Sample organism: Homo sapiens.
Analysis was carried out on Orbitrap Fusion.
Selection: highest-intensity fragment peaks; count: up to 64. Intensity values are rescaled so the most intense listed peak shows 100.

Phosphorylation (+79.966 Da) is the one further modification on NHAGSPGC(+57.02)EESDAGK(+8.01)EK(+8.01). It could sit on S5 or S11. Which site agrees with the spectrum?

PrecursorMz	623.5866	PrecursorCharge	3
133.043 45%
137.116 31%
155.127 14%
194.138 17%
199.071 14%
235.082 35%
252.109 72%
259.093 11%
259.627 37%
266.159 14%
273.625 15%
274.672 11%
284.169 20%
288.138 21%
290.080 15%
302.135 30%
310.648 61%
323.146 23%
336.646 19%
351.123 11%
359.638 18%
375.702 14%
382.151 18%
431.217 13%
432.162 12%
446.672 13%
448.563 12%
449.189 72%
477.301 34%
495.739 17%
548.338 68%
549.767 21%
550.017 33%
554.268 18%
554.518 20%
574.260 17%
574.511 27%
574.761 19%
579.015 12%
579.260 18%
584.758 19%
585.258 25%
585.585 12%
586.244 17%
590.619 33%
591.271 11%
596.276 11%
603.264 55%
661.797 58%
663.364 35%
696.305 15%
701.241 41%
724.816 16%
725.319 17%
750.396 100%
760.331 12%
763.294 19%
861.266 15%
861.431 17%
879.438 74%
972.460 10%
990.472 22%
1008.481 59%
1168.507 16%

Looking at y7 at 750.396, y8 at 879.438 and y9 at 1008.481, the match is with S5, not with S11. Modified at S5: NHAGS(+79.97)PGC(+57.02)EESDAGK(+8.01)EK(+8.01).

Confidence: very high
Annotated peaks:
mz,ion
750.396,y7
879.438,y8
252.109,b2
449.189,b5-H3PO4
548.338,y5
1008.481,y9
661.797,y12++
603.264,b7-H3PO4
133.043,immonium C(cam)
701.241,b7
235.082,b2-NH3
663.364,y6
477.301,y4
137.116,y1-H2O
302.135,b7-H3PO4++
585.258,y10++ isotope
323.146,b3
990.472,y9-H2O
284.169,y2
584.758,y10++
763.294,b8-H3PO4
382.151,b8-H3PO4++
725.319,y14-H3PO4++ isotope
861.431,y8-H2O
495.739,y9-H2O++
194.138,int GK(+8.01)
724.816,y14-H3PO4++
1168.507,y10
861.266,b8
273.625,b6-H3PO4++
290.080,int C(+57.02)E
696.305,y13-H3PO4++
266.159,y2-H2O
375.702,y7++
155.127,y1
446.672,b9-H3PO4++
431.217,y8-H2O++
760.331,y15-H3PO4++
351.123,b7++
259.093,int EE
274.672,y5++